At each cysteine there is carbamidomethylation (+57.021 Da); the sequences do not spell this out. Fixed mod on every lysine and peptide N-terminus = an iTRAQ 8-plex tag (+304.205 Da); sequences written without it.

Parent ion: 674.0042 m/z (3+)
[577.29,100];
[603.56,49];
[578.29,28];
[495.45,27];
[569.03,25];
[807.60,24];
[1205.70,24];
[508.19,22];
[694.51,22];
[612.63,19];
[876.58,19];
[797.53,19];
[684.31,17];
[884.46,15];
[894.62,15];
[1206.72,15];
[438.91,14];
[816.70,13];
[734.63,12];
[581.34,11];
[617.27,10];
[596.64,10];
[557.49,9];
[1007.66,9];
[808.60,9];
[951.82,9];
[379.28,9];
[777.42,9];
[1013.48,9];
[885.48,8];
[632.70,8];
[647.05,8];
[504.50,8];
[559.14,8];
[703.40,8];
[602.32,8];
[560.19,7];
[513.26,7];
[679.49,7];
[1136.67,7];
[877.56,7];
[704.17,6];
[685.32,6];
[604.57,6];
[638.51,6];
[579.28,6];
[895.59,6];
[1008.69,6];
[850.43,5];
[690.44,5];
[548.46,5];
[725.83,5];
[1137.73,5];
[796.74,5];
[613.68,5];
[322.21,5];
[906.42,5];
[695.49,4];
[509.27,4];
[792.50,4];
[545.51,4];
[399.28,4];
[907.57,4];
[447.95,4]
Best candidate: FEILSLESLCEGM(+31.99)R (good)
Calculated monoisotopic mass: 2018.9960 Da
Precursor error: -2.6 ppm
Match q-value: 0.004
Neutral mass: 2018.991 Da
Order taken from the database: F1-E2, C10-R14
Fragment assignments:
399.28  y6^2
569.03  b7^2
581.34  b2
603.56  b8-H2O^2
612.63  b8^2
684.31  y5
685.32  y5+i
694.51  b3
695.49  b3+i
797.53  y6
807.60  b4
808.60  b4+i
876.58  b5-H2O
877.56  b5-H2O+i
884.46  y7
885.48  y7+i
894.62  b5
895.59  b5+i
1007.66  b6
1008.69  b6+i
1013.48  y8
1136.67  b7
1137.73  b7+i

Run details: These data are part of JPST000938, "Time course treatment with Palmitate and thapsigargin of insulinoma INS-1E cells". This one is from Rattus rattus. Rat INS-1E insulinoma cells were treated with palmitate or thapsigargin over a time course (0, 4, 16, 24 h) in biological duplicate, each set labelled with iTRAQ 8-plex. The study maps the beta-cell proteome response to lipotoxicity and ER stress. Recorded for this sample: material: INS-1E insulinoma cells; strain: INS-1E. Protein digestion was performed with trypsin. Fragment spectra were generated by CID and measured on LTQ Orbitrap Velos. Expect fragment mass errors of up to 0.5 m/z.